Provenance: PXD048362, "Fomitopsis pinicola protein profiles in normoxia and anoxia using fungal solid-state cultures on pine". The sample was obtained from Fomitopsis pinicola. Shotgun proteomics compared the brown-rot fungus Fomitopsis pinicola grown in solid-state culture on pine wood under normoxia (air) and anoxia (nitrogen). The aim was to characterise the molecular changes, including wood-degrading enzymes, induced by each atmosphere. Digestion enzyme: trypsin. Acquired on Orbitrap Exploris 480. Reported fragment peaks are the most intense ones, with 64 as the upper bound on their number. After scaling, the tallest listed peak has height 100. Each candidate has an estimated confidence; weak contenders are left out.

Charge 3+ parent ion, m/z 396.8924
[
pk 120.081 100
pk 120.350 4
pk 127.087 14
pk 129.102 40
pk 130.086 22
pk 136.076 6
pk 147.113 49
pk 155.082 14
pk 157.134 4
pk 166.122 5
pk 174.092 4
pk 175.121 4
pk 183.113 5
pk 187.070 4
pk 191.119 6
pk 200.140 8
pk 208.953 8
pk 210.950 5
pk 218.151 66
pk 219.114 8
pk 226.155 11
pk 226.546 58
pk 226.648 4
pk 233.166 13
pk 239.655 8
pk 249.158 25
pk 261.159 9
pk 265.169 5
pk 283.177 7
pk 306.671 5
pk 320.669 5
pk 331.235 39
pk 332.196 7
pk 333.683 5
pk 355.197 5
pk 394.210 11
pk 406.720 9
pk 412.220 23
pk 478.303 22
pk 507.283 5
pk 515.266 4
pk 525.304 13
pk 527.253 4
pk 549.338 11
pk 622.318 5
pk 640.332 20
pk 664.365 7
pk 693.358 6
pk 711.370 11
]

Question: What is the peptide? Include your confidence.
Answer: {"GPKELDAFIAK": "99%"}

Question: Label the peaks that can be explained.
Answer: {"147.113": "y1 +K", "218.151": "y2 +A", "331.235": "y3 +I", "166.122": "y3^2", "478.303": "y4 +F", "239.655": "y4^2", "549.338": "y5 +A", "664.365": "y6 +D", "155.082": "b2 +GP", "283.177": "b3 +K", "412.220": "b4 +E", "525.304": "b5 +L", "640.332": "b6 +D", "320.669": "b6^2", "711.370": "b7 +A", "129.102": "y1-H2O", "130.086": "y1-NH3", "200.140": "y2-H2O", "265.169": "b3-H2O", "394.210": "b4-H2O", "622.318": "b6-H2O", "693.358": "b7-H2O", "127.087": "a2", "187.070": "int. DA", "191.119": "int. AF-CO", "219.114": "int. AF", "226.155": "int. PK", "233.166": "int. FI-CO", "261.159": "int. FI", "332.196": "int. AFI", "355.197": "int. PKE", "120.081": "immonium F"}

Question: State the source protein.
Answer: Glucose-6-phosphate 1-dehydrogenase (DAEQUDRAFT_192566, A0A165U5I0, Daedalea quercina), residues 487 to 497 (other genes whose proteins hold it: 1).

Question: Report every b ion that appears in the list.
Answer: b2, b3, b4, b5, b6 and b7.